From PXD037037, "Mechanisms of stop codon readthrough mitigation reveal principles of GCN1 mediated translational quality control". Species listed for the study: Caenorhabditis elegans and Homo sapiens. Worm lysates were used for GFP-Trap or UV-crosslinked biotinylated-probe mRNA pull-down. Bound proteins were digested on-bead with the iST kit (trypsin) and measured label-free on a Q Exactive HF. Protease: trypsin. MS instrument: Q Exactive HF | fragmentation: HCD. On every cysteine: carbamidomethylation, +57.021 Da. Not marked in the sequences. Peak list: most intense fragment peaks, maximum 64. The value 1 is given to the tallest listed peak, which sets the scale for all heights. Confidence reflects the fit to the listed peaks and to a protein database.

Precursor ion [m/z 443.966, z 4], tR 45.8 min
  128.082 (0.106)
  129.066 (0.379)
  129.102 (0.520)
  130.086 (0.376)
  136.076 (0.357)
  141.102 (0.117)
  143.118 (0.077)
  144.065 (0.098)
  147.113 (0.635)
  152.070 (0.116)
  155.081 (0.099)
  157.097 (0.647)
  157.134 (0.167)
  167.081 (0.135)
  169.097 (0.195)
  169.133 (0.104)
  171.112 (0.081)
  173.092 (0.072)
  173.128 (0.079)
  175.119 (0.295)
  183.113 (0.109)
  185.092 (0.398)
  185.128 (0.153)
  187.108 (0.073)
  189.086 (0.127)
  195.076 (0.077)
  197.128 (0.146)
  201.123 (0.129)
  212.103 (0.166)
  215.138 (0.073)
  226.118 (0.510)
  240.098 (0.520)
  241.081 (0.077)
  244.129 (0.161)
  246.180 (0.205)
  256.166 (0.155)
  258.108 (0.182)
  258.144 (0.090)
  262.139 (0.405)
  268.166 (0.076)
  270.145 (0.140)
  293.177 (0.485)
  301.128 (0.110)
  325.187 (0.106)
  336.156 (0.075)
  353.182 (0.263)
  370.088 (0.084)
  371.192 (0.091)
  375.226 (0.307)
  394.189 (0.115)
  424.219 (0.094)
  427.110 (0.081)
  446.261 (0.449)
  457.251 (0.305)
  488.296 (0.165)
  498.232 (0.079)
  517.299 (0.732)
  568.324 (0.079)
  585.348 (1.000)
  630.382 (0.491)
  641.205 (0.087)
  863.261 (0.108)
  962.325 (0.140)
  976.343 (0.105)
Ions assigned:
y1: 147.113
y4: 488.296
y5: 585.348
y5²⁺: 293.177
b8: 962.325
y1-H2O: 129.102
y1-NH3: 130.086
y5-NH3: 568.324
IPG internal: 268.166
imm. Y: 136.076
Likeliest peptide: VYHDCDDGIIPGQRK
Probability correct: 0.90
Runners-up: none close
Theoretical neutral mass: 1771.8312 Da; Bond coverage: 4 of 14; Protein: Transthyretin-like family protein (ttr-51, O62289); Order not shown by the fragments: V1-G8, G12-R14